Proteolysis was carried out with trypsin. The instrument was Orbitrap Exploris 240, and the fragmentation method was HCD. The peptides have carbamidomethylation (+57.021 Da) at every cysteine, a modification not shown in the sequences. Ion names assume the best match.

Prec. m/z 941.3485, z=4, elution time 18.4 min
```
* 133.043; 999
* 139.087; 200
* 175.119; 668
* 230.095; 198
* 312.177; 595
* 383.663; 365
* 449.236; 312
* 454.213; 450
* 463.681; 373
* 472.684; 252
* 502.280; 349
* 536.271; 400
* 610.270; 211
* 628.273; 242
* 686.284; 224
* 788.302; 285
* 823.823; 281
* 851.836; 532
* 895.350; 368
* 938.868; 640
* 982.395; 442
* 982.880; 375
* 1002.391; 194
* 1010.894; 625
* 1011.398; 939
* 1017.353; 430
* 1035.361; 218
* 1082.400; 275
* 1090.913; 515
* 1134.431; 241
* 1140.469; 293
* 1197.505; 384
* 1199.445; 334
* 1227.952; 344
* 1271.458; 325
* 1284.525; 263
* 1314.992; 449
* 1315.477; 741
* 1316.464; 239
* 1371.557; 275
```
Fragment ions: 175.119: y1 +R, 312.177: y2 +H, 449.236: y3 +H, 536.271: y4 +S, 1140.469: y10, 1197.505: y11 +G, 1284.525: y12 +S, 1371.557: y13 +S, 686.284: y13^2+, 851.836: y17^2+, 895.350: y18^2+ +S, 938.868: y19^2+ +S, 982.395: y20^2+ +S, 1010.894: y21^2+ +G, 1090.913: y22^2+ +C, 1199.445: y24^2+ +GC, 1227.952: y25^2+ +G, 1271.458: y26^2+ +S, 1314.992: y27^2+ +S, 454.213: b4, 628.273: b6 +SS, 788.302: b7 +C, 1035.361: b9 +CS, 1134.431: b10 +V, 1002.391: y21-NH3^2+, 1082.400: y22-NH3^2+, 610.270: b6-H2O, 1017.353: b9-H2O, 133.043: a1, 230.095: a2, 1011.398: y21^2+ isotope
Best match: CPPVSSCCSVSSGGCCGSSSGGGCSSGGGGCCLSHHR
Assignment confidence: 90%
Close rivals: PCPVSSCCSVSSGGCCGSSSGGGCSSGGGGCCLSHHR (confidence 10%)
Theoretical neutral mass: 3761.3681 Da | Intensity explained: 80% | Order not fixed by the main ion series: C1-V4, C8-S9, G14-C15, G21-C24, G28-L33